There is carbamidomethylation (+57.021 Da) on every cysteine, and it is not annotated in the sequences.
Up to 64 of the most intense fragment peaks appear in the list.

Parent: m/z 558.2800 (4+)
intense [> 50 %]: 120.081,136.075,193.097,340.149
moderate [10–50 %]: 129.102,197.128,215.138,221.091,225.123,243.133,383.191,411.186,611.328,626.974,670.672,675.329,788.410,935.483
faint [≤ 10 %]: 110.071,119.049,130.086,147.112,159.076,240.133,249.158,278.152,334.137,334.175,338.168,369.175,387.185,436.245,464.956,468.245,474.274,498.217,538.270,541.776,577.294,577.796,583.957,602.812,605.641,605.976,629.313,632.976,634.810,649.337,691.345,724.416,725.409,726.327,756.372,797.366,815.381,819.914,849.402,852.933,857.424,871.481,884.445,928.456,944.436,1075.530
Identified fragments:
110.071,immonium H
120.081,immonium F
129.102,y1-H2O
130.086,y1-NH3
136.075,immonium Y
147.112,y1
193.097,a2
215.138,IE-CO internal
221.091,b2
225.123,IE-H2O internal
243.133,IE internal
278.152,y2
334.137,DAF internal
334.175,b3
338.168,y5²⁺
369.175,EEK-H2O internal
387.185,EEK internal
436.245,y7-CH4SO²⁺
468.245,y7²⁺
474.274,y4-CH4SO
538.270,y4
541.776,y8²⁺
577.294,y9²⁺
577.796,y9²⁺ iso1
602.812,y10-CH4SO²⁺
611.328,y5-CH4SO
632.976,y15³⁺
634.810,y10²⁺
670.672,y16³⁺
675.329,y5
691.345,y11²⁺
724.416,y6-CH4SO
788.410,y6
819.914,y13²⁺
849.402,b7
871.481,y7-CH4SO
884.445,y14²⁺
935.483,y7
Proposed peptides:
1. GYIEEKELDAFFLHM(+15.99)LMK - good
2. GYIEEKELDAFFLHMLM(+15.99)K - speculative
PTMs: oxidation on M15
Molecular formula: C103H156N22O29S2
Precursor error: +2.6 ppm
Backbone bonds with an ion: 14 of 17
Taxon: Homo sapiens
Stretches of unproven order: G1-Y2, K6-E7, M15-L16

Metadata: The sample comes from Homo sapiens. enzyme=trypsin. Fragmentation used: HCD.